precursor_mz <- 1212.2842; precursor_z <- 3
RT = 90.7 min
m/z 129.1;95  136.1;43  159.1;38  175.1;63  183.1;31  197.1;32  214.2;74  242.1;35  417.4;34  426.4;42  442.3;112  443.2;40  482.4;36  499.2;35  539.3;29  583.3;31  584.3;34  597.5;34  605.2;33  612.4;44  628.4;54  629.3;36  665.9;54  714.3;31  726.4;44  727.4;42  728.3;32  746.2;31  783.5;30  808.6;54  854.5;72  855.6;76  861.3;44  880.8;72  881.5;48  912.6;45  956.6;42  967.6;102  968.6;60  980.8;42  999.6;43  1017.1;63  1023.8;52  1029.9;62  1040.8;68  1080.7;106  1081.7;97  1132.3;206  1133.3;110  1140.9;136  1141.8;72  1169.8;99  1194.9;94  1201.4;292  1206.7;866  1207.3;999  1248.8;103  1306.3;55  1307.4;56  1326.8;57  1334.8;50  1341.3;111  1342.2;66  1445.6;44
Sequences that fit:
1. QIKETGANLAICQWGFDDEANHLLLQNGLPAVR: 0.90
PTMs: none
Chemical formula: C160H252N46O49S
Backbone bonds with an ion: 13 of 32
Taxon: Mus musculus
Order not fixed by the main ion series: K3-E4, T5-I11, C12-N21, G28-L29, P30-V32
Identified fragments: 159.1 -> immonium W | 175.1 -> y1+ | 214.2 -> a2+ | 242.1 -> b2+ | 442.3 -> y4+ | 443.2 -> y4+ isotope | 499.2 -> b4+ | 583.3 -> b5-NH3+ | 597.5 -> y11++ | 612.4 -> y6+ | 665.9 -> y12++ | 726.4 -> y7+ | 854.5 -> y8+ | 967.6 -> y9+ | 968.6 -> y9+ isotope | 1080.7 -> y10+ | 1169.8 -> y32+++ | 1248.8 -> y22++ | 1334.8 -> b24++

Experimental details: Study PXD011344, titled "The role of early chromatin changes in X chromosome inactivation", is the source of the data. The sample was sourced from Mus musculus. The sample: strain: TX1072 female embryonic stem cell line or derived clone; material: embryonic stem cell nuclear extract; extract: anti-FLAG immunoprecipitation, on-bead digest. The proteins were cleaved with trypsin. Fragmentation: HCD; instrument: Orbitrap Fusion. Expect fragment mass errors of up to 0.5 m/z.